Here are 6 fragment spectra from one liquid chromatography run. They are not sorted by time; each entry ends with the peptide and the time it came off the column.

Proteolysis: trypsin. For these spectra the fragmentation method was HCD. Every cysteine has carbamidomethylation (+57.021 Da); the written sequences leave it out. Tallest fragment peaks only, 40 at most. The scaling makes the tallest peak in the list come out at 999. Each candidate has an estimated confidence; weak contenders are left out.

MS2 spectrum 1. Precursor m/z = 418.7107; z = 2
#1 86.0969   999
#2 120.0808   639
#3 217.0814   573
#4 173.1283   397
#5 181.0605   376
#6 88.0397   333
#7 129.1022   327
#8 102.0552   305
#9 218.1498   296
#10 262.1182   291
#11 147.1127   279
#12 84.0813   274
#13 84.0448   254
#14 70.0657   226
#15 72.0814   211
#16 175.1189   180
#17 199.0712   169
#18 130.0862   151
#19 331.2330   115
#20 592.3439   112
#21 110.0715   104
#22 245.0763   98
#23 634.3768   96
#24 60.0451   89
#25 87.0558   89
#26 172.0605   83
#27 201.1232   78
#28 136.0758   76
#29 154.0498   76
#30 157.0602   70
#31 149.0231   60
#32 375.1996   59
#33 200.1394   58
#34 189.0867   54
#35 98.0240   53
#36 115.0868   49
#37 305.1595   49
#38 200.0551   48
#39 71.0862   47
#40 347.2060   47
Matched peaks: {"Imm-E-H2O": 84.0448, "Imm-K-NH3": 84.0813, "Imm-L/I": 86.0969, "a1": 88.0397, "Imm-E": 102.0552, "Imm-F": 120.0808, "y1-H2O": 129.1022, "y1-NH3": 130.0862, "y1": 147.1127, "y2-H2O": 200.1394, "y2-NH3": 201.1232, "a2": 217.0814, "y2": 218.1498, "b2": 245.0763, "int GGF": 262.1182, "y3": 331.2330, "int GGFL": 375.1996, "y6": 592.3439}
Putative peptide: DEGGFLAK
Probability correct: 95%
Could also be: -
RT (min): 22.7

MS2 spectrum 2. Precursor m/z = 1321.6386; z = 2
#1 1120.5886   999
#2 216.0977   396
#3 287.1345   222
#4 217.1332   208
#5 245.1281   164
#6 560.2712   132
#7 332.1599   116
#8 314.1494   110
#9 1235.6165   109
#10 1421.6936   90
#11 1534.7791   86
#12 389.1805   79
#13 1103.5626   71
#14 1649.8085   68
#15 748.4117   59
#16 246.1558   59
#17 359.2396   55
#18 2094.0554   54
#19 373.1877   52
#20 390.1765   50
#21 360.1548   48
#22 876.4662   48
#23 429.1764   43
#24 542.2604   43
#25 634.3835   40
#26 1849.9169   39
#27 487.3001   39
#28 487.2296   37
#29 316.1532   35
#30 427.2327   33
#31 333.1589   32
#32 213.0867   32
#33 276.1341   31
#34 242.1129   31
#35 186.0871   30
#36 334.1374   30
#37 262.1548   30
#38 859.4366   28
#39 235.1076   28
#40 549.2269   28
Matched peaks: {"int NA": 186.0871, "int DP": 213.0867, "b2": 216.0977, "int PF-CO": 217.1332, "int FS": 235.1076, "int PF": 245.1281, "y2": 246.1558, "int FQ": 276.1341, "b3": 287.1345, "int PFS-H2O": 314.1494, "int PFS": 332.1599, "int AFD": 334.1374, "y3": 359.2396, "int FDP": 360.1548, "int PFQ": 373.1877, "int FQN": 390.1765, "int PFQN": 487.2296, "y4": 487.3001, "b5": 549.2269, "int PFSLD": 560.2712, "y6": 748.4117, "y7-NH3": 859.4366, "y7": 876.4662, "y9-NH3": 1103.5626, "y9": 1120.5886, "y10": 1235.6165, "y11": 1421.6936, "y12": 1534.7791, "y13": 1649.8085, "y15": 1849.9169, "y17": 2094.0554}
Putative peptide: TNAFDPFSLDLWDPFQNFQLAR
Probability correct: 99%
Could also be: -
RT (min): 76.2

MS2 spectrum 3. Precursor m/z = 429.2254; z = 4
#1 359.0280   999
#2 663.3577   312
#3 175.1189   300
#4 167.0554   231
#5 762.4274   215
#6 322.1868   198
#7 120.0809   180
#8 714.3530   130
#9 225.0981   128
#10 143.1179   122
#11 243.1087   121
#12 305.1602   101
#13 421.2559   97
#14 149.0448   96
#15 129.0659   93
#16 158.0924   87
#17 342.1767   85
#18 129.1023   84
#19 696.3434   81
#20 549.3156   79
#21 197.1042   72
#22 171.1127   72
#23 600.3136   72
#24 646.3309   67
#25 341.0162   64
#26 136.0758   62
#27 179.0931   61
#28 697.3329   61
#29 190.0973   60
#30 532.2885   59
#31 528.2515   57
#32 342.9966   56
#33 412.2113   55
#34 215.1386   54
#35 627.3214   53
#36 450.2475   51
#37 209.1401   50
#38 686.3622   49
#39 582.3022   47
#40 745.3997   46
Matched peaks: {"Imm-F": 120.0809, "y1-NH3": 158.0924, "y1": 175.1189, "y2-NH3": 305.1602, "y2": 322.1868, "int VNQ": 342.1767, "y3": 421.2559, "y7++": 450.2475, "y4-NH3": 532.2885, "y4": 549.3156, "y5-NH3": 646.3309, "y5": 663.3577, "y6-NH3": 745.3997, "y6": 762.4274}
Putative peptide: TNDRAAVSHVNQVFR
Probability correct: 99%
Could also be: -
RT (min): 20.5

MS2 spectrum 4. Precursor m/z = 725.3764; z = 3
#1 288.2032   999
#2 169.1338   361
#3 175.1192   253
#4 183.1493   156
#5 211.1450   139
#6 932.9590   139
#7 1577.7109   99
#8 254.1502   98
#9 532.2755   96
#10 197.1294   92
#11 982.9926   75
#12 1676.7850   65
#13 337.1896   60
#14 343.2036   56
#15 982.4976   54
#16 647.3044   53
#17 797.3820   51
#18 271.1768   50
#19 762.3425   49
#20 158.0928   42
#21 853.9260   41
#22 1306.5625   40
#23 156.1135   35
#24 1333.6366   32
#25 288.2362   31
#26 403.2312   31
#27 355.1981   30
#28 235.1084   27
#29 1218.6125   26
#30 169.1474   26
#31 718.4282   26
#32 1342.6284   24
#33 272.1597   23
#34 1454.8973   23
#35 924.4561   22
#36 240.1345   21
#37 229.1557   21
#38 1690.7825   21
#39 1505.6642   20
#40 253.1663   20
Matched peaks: {"y1-NH3": 158.0928, "int PV-CO": 169.1338, "y1": 175.1192, "a2": 183.1493, "int PV": 197.1294, "b2": 211.1450, "int AY": 235.1084, "int PVG": 254.1502, "y2-NH3": 271.1768, "int GTI": 272.1597, "y2": 288.2032, "int PVGT": 355.1981, "y3": 403.2312, "y4": 532.2755, "y5": 647.3044, "y13++": 797.3820, "y14++": 853.9260, "y16-NH3++": 924.4561, "y16++": 932.9590, "y17++": 982.4976, "y17++ isotope": 982.9926, "y11-NH3": 1342.6284}
Putative peptide: LPVGTIAYLVNRDDDEDLR
Probability correct: 99%
Could also be: -
RT (min): 56.9

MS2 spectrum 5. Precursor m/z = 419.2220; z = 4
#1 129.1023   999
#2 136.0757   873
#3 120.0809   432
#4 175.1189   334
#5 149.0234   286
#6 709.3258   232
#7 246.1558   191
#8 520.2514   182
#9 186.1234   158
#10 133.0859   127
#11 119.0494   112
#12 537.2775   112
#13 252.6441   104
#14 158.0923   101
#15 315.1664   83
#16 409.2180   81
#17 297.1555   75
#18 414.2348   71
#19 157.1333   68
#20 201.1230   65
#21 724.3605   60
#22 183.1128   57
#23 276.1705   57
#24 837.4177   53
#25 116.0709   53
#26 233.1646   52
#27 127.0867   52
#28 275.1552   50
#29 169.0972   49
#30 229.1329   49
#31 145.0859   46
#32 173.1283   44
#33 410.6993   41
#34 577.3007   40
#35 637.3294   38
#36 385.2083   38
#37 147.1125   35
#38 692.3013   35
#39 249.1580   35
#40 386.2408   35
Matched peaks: {"Imm-F": 120.0809, "Imm-Y": 136.0757, "y1-NH3": 158.0923, "b2-NH3": 169.0972, "y1": 175.1189, "b2": 186.1234, "y2": 246.1558, "int FK": 276.1705, "b3-H2O": 297.1555, "b3": 315.1664, "a4": 386.2408, "y3": 409.2180, "y7-NH3++": 410.6993, "b4": 414.2348, "y4-NH3": 520.2514, "y4": 537.2775, "b5": 577.3007, "y6-NH3": 692.3013, "y6": 709.3258, "y7": 837.4177}
Putative peptide: GKEVYLFKGDQYAR
Probability correct: 99%
Could also be: -
RT (min): 25.5

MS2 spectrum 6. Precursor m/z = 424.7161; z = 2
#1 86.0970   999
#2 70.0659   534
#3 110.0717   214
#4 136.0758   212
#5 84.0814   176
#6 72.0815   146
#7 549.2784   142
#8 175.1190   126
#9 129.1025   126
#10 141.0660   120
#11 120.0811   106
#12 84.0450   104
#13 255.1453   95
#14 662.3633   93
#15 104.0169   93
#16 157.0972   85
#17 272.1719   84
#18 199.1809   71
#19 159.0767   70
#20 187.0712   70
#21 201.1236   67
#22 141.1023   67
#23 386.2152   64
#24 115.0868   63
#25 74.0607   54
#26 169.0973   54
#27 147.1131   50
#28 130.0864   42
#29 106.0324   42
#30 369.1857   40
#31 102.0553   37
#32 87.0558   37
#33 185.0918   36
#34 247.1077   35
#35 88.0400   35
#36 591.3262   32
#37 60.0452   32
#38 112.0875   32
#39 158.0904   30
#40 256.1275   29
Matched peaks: {"Imm-P": 70.0659, "Imm-L/I": 86.0970, "Imm-N": 87.0558, "Imm-D": 88.0400, "Imm-R-NH3": 112.0875, "Imm-Y": 136.0758, "y1-NH3": 158.0904, "a2": 159.0767, "y1": 175.1190, "b2": 187.0712, "y2-NH3": 255.1453, "y2": 272.1719, "y3-NH3": 369.1857, "y3": 386.2152, "y4": 549.2784, "y5": 662.3633}
Putative peptide: ADLYNPR
Probability correct: 99%
Could also be: -
RT (min): 18.2